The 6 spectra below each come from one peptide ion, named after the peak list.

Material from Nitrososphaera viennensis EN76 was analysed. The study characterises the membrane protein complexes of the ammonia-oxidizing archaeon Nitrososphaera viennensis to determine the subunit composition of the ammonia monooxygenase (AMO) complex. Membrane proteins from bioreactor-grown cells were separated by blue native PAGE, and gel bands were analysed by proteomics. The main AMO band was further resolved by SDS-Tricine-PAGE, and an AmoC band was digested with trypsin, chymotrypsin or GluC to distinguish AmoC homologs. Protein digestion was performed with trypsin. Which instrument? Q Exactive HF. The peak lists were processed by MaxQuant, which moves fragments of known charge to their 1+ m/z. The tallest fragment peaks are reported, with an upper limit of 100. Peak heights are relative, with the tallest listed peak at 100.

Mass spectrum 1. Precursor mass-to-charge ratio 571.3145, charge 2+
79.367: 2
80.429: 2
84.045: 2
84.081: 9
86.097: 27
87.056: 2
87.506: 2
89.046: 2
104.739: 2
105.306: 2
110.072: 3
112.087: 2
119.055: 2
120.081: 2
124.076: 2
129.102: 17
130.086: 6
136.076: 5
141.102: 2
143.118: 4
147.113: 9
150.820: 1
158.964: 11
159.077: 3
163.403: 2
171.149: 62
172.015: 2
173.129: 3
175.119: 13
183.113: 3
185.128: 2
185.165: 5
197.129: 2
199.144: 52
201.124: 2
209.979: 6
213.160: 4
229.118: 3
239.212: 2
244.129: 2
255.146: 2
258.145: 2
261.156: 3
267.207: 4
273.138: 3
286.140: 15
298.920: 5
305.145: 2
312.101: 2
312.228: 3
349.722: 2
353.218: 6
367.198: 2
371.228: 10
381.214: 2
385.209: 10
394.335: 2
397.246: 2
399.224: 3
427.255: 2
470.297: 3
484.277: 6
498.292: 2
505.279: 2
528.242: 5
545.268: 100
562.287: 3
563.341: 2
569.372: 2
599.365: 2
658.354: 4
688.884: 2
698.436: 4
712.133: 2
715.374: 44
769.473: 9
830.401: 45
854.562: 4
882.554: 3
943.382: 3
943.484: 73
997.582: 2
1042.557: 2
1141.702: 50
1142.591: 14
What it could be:
1. VVLDGIPASDR	99%
Bonds covered: 7 of 10; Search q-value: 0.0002; Protein: Putative PQQ dependent glucose 1-dehydrogenase (NVIE_023630, A0A060HMB7); Taxon: Nitrososphaera viennensis; Precursor neutral mass: 1140.614 Da
Peak assignments: imm. L/I at 86.097; imm. R-NH3 at 112.087; int. AS at 159.077; a2 at 171.149; y1 at 175.119; int. VL-CO at 185.165; b2 at 199.144; int. LD-CO at 201.124; int. VL at 213.160; int. LD at 229.118; y5^2+ at 273.138; int. LDG at 286.140; b3 at 312.228; int. VLDG at 385.209; int. LDGI at 399.224; b4 at 427.255; b5 at 484.277; y5-NH3 at 528.242; y5 at 545.268; y6 at 658.354; y7 at 715.374; y8 at 830.401; y9 at 943.484; y10 at 1042.557

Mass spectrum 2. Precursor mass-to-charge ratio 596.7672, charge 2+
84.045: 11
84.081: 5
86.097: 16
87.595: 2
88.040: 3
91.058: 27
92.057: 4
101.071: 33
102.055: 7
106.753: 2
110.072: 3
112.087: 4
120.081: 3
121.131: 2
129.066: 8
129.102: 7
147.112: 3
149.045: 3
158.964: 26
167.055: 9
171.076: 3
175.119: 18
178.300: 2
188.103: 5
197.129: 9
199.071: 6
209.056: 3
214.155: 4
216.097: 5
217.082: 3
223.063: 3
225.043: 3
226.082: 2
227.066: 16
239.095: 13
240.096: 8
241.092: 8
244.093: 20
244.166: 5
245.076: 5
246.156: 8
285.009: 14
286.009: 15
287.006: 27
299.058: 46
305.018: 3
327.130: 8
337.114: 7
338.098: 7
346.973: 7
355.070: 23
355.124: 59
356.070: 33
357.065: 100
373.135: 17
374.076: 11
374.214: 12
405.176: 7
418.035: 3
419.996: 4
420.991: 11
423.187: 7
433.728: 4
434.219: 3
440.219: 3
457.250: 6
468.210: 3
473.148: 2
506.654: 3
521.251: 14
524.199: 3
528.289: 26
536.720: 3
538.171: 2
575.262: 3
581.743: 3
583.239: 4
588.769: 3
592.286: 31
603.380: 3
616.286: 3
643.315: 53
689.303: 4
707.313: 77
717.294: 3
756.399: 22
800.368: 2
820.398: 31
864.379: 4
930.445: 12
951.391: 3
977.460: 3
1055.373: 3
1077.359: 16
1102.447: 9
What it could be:
1. EDQLDAM[Oxidation]QAR	99%
Bonds covered: 8 of 9; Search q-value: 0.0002; Protein: Signal recognition particle 54 kDa protein (srp54, A0A060HKW9); Taxon: Nitrososphaera viennensis; Precursor neutral mass: 1191.520 Da
Peak assignments: imm. E-H2O at 84.045; imm. L/I at 86.097; imm. D at 88.040; imm. Q at 101.071; a1 at 102.055; imm. R-NH3 at 112.087; y1 at 175.119; a2 at 217.082; b2-H2O at 227.066; b2 at 245.076; y2 at 246.156; b3-H2O at 355.124; b3 at 373.135; y3 at 374.214; y4-CH4SO at 457.250; b4-H2O at 468.210; y4 at 521.251; y5-CH4SO at 528.289; y5-NH3 at 575.262; b5-H2O at 583.239; y5 at 592.286; y6-CH4SO at 643.315; y6-H2O at 689.303; y6 at 707.313; y7-CH4SO at 756.399; y7 at 820.398; y8-H2O at 930.445

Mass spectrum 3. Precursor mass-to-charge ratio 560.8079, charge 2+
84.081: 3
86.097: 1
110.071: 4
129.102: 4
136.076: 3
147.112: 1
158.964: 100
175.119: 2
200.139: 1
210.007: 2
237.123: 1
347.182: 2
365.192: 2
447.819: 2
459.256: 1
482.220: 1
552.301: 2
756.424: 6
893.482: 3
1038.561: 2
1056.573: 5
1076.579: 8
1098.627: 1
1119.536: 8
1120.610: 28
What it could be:
1. NIHPISPNTK	90%
Bonds covered: 4 of 9; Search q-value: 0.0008; Protein: Putative signal transduction response regulator, receiver domain (NVIE_0132, A0A060HFD6); Taxon: Nitrososphaera viennensis; Precursor neutral mass: 1119.601 Da
Peak assignments: imm. K-NH3 at 84.081; imm. L/I at 86.097; imm. H at 110.071; y1-H2O at 129.102; y1 at 147.112; a2 at 200.139; b3-H2O at 347.182; b3 at 365.192; y4 at 459.256; y7 at 756.424; y8 at 893.482; prec at 1120.610

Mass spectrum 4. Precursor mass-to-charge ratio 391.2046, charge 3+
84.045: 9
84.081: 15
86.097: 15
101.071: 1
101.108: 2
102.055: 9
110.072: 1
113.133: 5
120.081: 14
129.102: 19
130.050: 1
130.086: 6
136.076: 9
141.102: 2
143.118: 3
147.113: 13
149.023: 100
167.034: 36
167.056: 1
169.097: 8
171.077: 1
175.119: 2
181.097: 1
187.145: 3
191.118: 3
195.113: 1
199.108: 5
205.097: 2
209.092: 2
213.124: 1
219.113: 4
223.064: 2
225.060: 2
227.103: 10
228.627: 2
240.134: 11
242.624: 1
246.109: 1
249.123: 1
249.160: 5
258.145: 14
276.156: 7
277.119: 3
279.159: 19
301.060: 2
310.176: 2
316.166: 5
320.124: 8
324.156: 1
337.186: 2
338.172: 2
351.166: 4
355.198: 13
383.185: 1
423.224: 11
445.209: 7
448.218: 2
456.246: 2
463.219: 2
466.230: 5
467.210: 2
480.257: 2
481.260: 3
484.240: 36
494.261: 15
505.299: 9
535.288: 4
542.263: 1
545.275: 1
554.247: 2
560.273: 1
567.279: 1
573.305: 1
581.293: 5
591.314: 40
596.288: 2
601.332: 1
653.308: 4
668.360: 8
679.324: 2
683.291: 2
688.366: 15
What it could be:
1. KEPEPPAFEK	99%
Bonds covered: 8 of 9; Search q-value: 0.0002; Protein: NADH-quinone oxidoreductase subunit C (nuoC, A0A060HQG4); Taxon: Nitrososphaera viennensis; Precursor neutral mass: 1170.592 Da
Peak assignments: imm. E-H2O at 84.045; imm. K-NH3 at 84.081; a1 at 101.108; imm. E at 102.055; imm. F at 120.081; y1-H2O at 129.102; y1-NH3 at 130.086; y1 at 147.113; b3-H2O^2+ at 169.097; b2-H2O at 240.134; b4^2+ at 242.624; b2 at 258.145; y2 at 276.156; int. PAF at 316.166; int. PEP at 324.156; b3-H2O at 337.186; b3-NH3 at 338.172; b3 at 355.198; y3 at 423.224; int. PAFE at 445.209; a4 at 456.246; b4-H2O at 466.230; b4-NH3 at 467.210; b4 at 484.240; y4 at 494.261; int. PPAFE at 542.263; y5-H2O at 573.305; b5 at 581.293; y5 at 591.314; y6 at 688.366

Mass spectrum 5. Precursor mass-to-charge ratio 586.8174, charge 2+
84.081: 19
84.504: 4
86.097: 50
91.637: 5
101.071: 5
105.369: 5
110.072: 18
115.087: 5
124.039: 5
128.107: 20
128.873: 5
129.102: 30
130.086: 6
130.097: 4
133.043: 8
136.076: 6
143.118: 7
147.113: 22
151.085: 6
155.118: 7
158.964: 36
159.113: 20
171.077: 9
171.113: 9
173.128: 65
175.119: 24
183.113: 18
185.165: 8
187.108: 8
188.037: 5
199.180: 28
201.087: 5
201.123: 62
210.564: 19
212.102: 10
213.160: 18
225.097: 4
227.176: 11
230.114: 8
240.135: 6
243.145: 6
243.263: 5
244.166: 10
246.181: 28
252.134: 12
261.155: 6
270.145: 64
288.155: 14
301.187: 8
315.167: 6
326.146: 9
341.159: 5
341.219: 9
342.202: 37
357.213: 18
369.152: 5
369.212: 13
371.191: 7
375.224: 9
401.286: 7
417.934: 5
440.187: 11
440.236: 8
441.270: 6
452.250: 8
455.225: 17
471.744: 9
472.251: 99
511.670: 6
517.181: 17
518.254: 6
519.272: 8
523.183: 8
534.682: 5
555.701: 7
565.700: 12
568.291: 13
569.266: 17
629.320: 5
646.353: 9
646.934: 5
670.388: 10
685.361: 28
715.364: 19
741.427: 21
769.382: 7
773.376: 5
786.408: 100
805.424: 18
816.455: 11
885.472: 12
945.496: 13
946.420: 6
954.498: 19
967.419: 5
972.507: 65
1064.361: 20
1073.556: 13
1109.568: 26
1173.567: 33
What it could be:
1. VTSVTVNPNNK	99%
Bonds covered: 8 of 10; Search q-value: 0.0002; Protein: Putative ABC uptake transporter, substrate-binding protein/surface lipoprotein (NVIE_015900, A0A060HRL8); Taxon: Nitrososphaera viennensis; Precursor neutral mass: 1171.620 Da
Peak assignments: imm. K-NH3 at 84.081; y1-H2O at 129.102; y1-NH3 at 130.086; y1 at 147.113; int. SV-CO at 159.113; a2 at 173.128; b2-H2O at 183.113; int. SV at 187.108; b2 at 201.123; int. NP at 212.102; y2-H2O at 243.145; y2 at 261.155; b3-H2O at 270.145; b3 at 288.155; int. TVN at 315.167; int. NPN at 326.146; b4-H2O at 369.212; int. NPNN at 440.187; y4-NH3 at 455.225; y4 at 472.251; y5-NH3 at 569.266; y6 at 685.361; y7-NH3 at 769.382; y7 at 786.408; y8 at 885.472; y9-H2O at 954.498; y9 at 972.507; y10 at 1073.556

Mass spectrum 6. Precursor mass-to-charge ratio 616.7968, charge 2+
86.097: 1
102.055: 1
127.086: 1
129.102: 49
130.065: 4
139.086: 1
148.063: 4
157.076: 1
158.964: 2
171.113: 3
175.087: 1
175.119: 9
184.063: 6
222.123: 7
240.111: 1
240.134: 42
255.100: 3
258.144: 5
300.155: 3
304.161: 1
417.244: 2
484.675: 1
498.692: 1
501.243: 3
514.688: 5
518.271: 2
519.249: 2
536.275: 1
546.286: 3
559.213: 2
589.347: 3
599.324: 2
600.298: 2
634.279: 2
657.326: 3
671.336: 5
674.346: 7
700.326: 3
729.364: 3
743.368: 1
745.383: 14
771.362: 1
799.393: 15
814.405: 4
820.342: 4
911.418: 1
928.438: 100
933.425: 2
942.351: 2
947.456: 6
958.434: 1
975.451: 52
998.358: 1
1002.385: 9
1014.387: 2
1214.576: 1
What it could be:
1. KEEEEERQR	85%
Bonds covered: 2 of 8; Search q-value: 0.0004; Protein: Signal recognition particle receptor FtsY (ftsY, A0A060HW94); Taxon: Nitrososphaera viennensis; Precursor neutral mass: 1231.579 Da
Peak assignments: imm. E at 102.055; y1 at 175.119; b2-H2O at 240.134; b2 at 258.144; y5-NH3 at 700.326; y7-NH3 at 958.434; y7 at 975.451